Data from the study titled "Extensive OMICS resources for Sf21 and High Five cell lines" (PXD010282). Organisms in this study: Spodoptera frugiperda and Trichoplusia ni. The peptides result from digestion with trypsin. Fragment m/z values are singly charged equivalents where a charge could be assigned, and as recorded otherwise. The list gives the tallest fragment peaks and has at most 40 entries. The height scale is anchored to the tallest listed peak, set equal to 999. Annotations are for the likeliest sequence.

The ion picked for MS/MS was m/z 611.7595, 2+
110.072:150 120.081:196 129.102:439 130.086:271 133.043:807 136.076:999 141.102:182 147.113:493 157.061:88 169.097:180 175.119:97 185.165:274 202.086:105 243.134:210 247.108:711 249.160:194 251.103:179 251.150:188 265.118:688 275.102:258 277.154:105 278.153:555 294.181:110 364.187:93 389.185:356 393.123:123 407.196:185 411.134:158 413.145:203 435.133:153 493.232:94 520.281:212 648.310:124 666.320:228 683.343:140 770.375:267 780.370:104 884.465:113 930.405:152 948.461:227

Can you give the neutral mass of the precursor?
(m/z − 1.00728) × 2 = 1221.504 Da.

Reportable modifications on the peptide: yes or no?
Yep: carbamidomethylation on C3.

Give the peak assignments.
ion	m/z
y1 +K	147.11
y2 +M	278.15
y3 +E	407.20
y4 +L	520.28
y5 +Y	683.34
y6 +S	770.38
y7 +C(+57.02)	930.41
y1-H2O	129.10
y1-NH3	130.09
y3-H2O	389.19
y5-NH3	666.32
b2-H2O	275.10
b3-H2O	435.13
a2	265.12
internal LE	243.13
internal YL-CO	249.16
internal SY	251.10
internal YL	277.15
internal SYL	364.19
internal YC(+57.02)S-H2O	393.12
internal YC(+57.02)S	411.13
internal SYLE	493.23
imm. C(cam)	133.04
imm. Y	136.08

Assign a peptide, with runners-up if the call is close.
EYC(+57.02)SYLEMK 0.99

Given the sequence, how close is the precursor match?
Theoretical m/z 611.7596; mass error -0.1 ppm.